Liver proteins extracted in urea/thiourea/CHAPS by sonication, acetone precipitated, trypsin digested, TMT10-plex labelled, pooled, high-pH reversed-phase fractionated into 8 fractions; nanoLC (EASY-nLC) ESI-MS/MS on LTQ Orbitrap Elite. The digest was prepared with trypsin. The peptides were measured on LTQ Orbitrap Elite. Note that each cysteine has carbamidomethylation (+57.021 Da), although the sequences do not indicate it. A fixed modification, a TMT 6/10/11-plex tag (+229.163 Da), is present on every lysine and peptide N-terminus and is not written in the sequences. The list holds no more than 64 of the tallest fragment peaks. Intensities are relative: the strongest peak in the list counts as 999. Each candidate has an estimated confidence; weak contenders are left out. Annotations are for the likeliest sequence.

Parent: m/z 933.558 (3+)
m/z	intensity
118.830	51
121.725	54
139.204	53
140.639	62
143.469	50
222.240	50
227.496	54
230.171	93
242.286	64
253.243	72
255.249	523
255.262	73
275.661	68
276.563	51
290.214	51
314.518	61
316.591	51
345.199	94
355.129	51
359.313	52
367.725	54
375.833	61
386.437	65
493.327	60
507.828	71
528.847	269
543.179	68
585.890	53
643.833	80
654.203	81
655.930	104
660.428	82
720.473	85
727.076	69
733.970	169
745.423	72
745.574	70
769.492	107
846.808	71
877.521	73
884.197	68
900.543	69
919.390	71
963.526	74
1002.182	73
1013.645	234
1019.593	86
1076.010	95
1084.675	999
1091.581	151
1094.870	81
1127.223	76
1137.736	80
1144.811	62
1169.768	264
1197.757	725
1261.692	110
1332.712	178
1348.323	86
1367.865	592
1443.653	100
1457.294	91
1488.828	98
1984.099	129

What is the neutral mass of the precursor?
It is 2797.652 Da, since (m/z − 1.00728) × 3 gives that value.

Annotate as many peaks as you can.
tag ion: 230.17
b(1): 345.20
b(8)++: 655.93
b(10)++: 733.97
y(6): 745.42
b(11)++: 769.49
y(8): 963.53
b(5): 1013.65
b(6): 1084.68
y(10): 1091.58
a(7): 1169.77
b(7): 1197.76
y(12): 1261.69
y(13): 1332.71
b(9): 1367.87
y(15): 1488.83
y(20): 1984.10

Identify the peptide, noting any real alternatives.
DLKPTAIIGVAAVAGAFSEQIIR
Est. probability: 99%

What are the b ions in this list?
b1, b5, b6, b7, b8, b9, b10 and b11.

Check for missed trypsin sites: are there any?
No missed cleavages.